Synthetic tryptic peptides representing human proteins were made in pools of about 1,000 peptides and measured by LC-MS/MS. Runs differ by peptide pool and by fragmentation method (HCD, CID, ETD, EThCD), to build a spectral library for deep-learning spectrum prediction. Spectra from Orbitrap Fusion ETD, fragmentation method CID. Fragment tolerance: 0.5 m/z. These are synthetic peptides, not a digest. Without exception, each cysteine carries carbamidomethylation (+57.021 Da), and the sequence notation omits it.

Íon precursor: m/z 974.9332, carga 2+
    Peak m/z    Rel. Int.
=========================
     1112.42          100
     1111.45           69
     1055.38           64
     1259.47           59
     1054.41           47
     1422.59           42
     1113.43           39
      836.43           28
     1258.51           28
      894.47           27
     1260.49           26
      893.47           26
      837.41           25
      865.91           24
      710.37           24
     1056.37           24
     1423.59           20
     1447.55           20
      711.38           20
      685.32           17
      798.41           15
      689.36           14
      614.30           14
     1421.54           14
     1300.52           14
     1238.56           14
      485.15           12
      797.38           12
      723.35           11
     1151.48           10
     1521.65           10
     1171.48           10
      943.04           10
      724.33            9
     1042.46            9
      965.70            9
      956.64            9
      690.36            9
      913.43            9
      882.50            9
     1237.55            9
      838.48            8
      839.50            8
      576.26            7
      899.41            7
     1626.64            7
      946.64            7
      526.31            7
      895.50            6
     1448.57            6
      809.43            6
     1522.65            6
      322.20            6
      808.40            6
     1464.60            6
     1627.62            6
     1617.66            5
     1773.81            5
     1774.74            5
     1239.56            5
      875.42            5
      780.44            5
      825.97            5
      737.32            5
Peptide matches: {"MSLGIM(ox)EEEDLAEYFR": "90%"}
Modified residues: oxidation on M6; Error: -3.9 ppm; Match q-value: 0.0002; Residues whose order the peaks leave open: M1-S2, G4-I5
Interpreted peaks: 322.20: y2, 485.15: y3, 614.30: y4, 685.32: y5, 780.44: y6-H2O, 798.41: y6, 809.43: y13(2+), 865.91: y14(2+), 913.43: y7, 965.70: prec-H2O(2+), 1042.46: y8, 1151.48: b10, 1171.48: y9, 1300.52: y10, 1447.55: y11, 1448.57: y11 isotope, 1464.60: b13, 1617.66: y13, 1774.74: b15